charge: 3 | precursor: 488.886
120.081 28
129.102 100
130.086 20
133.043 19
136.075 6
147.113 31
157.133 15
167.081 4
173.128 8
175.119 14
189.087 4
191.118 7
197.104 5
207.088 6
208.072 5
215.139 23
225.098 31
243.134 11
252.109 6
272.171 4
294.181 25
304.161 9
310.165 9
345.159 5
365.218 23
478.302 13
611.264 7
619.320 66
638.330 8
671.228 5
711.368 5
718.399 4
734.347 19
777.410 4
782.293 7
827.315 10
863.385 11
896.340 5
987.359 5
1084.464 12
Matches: {"(+57.02)-VSHSEDDC(+57.02)LAFK": 0.70}
Peak assignments: y(1) +K = 147.113, y(2) +F = 294.181, y(3) +A = 365.218, y(4) +L = 478.302, y(5) +C(+57.02) = 638.330, y(9) = 1084.464, y(10)^2+ +H = 611.264, b(7) = 827.315, y(1)-NH3 = 130.086, a(1) = 129.102, internal SH-CO = 197.104, internal SH-H2O = 207.088, internal SH = 225.098, internal C(+57.02)LA = 345.159, F immonium = 120.081, C(cam) immonium = 133.043

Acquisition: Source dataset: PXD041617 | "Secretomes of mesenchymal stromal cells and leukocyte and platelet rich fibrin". The sample derives from Homo sapiens. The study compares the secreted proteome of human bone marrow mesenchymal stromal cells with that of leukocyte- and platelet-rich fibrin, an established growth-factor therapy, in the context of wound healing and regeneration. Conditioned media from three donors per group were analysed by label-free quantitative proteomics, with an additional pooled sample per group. The sample: material: L-PRF conditioned medium; extract: conditioned medium, 3 kDa ultrafiltration. Digestion: trypsin. Mass spectrometer: LTQ Orbitrap Elite. Fragmentation method: HCD.